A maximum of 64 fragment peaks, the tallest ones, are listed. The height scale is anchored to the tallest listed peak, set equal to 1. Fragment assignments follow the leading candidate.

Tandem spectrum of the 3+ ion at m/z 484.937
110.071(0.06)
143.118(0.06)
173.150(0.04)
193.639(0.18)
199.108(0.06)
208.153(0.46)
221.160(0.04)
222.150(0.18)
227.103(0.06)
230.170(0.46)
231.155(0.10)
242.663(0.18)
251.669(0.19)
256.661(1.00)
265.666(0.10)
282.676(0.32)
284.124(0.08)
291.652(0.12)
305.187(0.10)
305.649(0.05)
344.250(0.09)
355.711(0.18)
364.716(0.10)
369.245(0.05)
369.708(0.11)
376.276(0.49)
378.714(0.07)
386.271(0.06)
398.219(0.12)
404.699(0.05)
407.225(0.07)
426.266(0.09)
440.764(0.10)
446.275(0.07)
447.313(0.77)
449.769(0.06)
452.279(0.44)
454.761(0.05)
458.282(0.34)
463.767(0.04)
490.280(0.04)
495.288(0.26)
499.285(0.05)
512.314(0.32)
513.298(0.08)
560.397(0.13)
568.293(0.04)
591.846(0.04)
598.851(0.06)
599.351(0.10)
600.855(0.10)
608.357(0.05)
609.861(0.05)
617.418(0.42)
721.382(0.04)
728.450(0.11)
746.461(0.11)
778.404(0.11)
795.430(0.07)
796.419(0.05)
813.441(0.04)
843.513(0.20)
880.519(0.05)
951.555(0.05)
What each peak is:
b3-H3PO4^2	256.66
y2	447.31
y1	376.28
whole tag	230.17
parent-H3PO4^3	452.28
y4	617.42
b3-H3PO4	512.31
y6	843.51
b2^2	222.15
b1^2	193.64
y3	560.40
b6-H3PO4^2	398.22
b5-H3PO4^2	369.71
y5	746.46
y5-H2O	728.45
b4-H3PO4^2	305.19
b2-NH3	426.27
int PEG	284.12
b6-H3PO4	795.43
int PE-CO	199.11
int PE	227.10
b1	386.27
b7-H3PO4^2	454.76
b3^2	305.65
b8-H3PO4^2	490.28
Assignment: (+229.16)-RGS(+79.97)PEGLAK(+229.16) 0.99
PTMs: a TMT 6/10/11-plex tag on the N-terminus, phosphorylation on S3 and a TMT 6/10/11-plex tag on K9
Molecular formula: C54[13C]8H108N15[15N]2O20P
Intensity explained: 58%
Protein match: CST complex subunit STN1 (PF3D7_1132300, Q8II42)
Organism: Plasmodium falciparum
Measured neutral mass: 1451.789 Da
Order not shown by the fragments: none

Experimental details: The specimen is from Plasmodium falciparum 3D7. The sample: strain: 3D7 DiCre PP7-HA:loxP; material: schizonts (saponin-lysed parasite pellet); medium: RPMI 1640 with Albumax II in human erythrocytes; extract: SMOAC phosphopeptide enrichment, basic reversed-phase fractionation; tmt channels: vehicle (DMSO) vs rapamycin-induced PP7 disruption, 5 each; fraction: fraction 4. Proteolytic enzyme: trypsin. Instrument used: Orbitrap Eclipse. Fragmentation used: HCD.